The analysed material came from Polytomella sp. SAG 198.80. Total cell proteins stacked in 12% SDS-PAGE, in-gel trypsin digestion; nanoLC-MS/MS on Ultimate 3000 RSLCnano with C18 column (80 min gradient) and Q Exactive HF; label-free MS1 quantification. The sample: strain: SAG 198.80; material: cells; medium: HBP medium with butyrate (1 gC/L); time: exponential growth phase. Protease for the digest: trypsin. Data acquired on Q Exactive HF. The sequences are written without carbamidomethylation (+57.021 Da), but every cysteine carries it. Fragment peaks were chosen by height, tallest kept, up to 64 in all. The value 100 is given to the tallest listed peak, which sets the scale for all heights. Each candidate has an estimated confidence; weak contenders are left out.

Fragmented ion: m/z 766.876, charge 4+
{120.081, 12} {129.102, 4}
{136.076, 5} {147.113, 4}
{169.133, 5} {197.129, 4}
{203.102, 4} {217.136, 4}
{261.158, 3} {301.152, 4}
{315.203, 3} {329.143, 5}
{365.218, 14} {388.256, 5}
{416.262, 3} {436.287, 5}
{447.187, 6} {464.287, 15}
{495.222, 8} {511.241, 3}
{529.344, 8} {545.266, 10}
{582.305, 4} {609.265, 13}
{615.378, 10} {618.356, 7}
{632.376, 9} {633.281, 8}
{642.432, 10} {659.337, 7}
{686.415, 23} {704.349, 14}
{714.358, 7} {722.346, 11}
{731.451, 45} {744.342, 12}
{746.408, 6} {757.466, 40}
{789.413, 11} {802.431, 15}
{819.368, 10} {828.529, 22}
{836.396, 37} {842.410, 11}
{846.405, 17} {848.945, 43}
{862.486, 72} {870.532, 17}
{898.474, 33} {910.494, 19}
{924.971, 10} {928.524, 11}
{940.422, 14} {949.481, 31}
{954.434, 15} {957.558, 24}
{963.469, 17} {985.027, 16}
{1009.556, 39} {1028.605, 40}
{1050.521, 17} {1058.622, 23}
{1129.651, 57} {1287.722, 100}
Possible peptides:
1) VPPAVPGIMFLSGGQSEM(ox)EATLNLNSM(ox)NK: almost certain
Mods: oxidation on M18 and oxidation on M27 | Share of listed intensity explained: 35% | Bond coverage: 15 of 28 | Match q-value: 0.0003 | Source protein: Fructose-bisphosphate aldolase (PPAR00522_LOCUS4779, A0A7S0USX9) | Precursor neutral mass: 3063.475 Da
Identified fragments:
862.486 b9
731.451 b8
1009.556 b10
836.396 y7
949.481 y8
1050.521 y9
464.287 b5
704.349 y6-H2O
365.218 b4
609.265 y5
120.081 immonium F
722.346 y6
545.266 y5-CH4SO
819.368 y7-NH3
495.222 y4
618.356 b7
169.133 a2
129.102 y1-H2O
197.129 b2
147.113 y1
261.158 y2